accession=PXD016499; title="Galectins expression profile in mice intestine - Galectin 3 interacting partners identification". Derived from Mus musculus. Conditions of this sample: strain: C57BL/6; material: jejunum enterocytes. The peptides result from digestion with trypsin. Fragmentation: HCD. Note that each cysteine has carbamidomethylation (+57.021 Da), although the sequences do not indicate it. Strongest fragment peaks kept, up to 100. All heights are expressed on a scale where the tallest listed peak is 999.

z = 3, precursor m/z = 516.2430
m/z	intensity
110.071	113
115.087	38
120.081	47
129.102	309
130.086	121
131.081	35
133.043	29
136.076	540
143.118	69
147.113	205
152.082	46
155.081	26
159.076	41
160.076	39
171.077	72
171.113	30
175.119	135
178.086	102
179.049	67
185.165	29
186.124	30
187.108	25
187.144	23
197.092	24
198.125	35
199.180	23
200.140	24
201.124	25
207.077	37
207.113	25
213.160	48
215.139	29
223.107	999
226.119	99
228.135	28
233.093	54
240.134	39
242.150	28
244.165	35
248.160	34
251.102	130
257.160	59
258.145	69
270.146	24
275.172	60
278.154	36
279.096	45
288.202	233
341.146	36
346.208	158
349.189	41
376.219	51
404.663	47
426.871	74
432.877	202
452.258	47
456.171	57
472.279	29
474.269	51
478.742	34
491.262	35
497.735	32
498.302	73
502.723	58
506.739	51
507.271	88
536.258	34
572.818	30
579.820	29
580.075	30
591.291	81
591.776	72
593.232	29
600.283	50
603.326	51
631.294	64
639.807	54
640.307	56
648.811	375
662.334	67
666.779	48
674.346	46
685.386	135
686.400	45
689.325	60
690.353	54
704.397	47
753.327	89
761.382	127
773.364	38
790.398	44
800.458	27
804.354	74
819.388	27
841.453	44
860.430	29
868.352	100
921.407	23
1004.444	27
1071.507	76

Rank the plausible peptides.
1) SYPQDDHTNLTQK - 99%

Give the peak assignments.
110.071	imm. H
129.102	y1-H2O
130.086	y1-NH3
136.076	imm. Y
147.113	y1
187.144	internal LT-CO
198.125	internal PQ-CO
200.140	internal NL-CO
215.139	internal LT
223.107	a2
226.119	internal PQ
228.135	internal NL
233.093	b2-H2O
251.102	b2
257.160	y2-H2O
258.145	y2-NH3
275.172	y2
341.146	internal PQD
376.219	y3
432.877	y11+++
456.171	internal PQDD
472.279	y4-NH3
478.742	y8++
536.258	y9++
591.776	y10-NH3++
593.232	internal PQDDH
600.283	y10++
639.807	y11-H2O++
640.307	y11-NH3++
648.811	y11++
704.397	y6
841.453	y7
1071.507	y9